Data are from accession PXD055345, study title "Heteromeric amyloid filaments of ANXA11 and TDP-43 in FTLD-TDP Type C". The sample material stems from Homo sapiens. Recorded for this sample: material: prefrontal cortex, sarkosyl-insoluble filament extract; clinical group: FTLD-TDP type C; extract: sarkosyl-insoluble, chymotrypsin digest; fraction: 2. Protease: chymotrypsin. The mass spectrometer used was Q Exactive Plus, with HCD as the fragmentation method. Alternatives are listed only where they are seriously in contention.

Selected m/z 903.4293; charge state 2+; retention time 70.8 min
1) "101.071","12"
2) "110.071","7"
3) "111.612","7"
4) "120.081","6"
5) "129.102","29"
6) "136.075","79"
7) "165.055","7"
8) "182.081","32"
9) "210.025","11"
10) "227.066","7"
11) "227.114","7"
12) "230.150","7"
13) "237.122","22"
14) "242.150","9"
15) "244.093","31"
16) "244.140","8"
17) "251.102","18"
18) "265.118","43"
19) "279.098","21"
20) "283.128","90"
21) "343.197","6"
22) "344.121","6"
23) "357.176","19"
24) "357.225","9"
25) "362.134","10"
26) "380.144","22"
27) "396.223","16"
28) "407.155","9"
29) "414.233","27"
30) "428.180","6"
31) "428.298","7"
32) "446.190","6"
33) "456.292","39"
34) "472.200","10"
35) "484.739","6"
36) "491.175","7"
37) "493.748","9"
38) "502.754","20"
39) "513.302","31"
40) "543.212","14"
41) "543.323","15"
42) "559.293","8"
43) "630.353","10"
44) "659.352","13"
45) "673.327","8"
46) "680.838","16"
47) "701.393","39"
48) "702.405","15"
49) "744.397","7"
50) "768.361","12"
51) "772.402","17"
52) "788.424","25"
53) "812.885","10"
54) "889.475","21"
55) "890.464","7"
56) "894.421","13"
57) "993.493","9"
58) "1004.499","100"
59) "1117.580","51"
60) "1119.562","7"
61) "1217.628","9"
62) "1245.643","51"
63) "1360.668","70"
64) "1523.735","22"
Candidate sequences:
- SRIVSSASTDLQDYTY, probability 0.99
Monoisotopic mass: 1804.8479 Da; Source protein: AP-2 complex subunit alpha-1 (AP2A1, O95782); Residues: 234-249; Organism: Homo sapiens; Measured neutral mass: 1804.844 Da; Order not shown by the fragments: S1-R2
Fragment matches: imm. Q = 101.071, imm. Y = 136.075, y1+ = 182.081, b2-NH3+ = 227.114, int. LQ = 242.150, int. QD = 244.093, b2+ = 244.140, int. DY-CO = 251.102, y2-H2O+ = 265.118, int. DY = 279.098, y2+ = 283.128, int. DLQ = 357.176, b3+ = 357.225, int. DYT-H2O = 362.134, int. DYT = 380.144, int. QDY = 407.155, y3-H2O+ = 428.180, a4+ = 428.298, y3+ = 446.190, b4+ = 456.292, int. DLQD = 472.200, b10-H2O++ = 493.748, b10++ = 502.754, y4-H2O+ = 543.212, b5+ = 543.323, b11++ = 559.293, b6+ = 630.353, b13++ = 680.838, b7+ = 701.393, b8+ = 788.424, b15++ = 812.885, b9+ = 889.475, p-H2O++ = 894.421, b10+ = 1004.499, b11+ = 1117.580, b12+ = 1245.643, b13+ = 1360.668, b14+ = 1523.735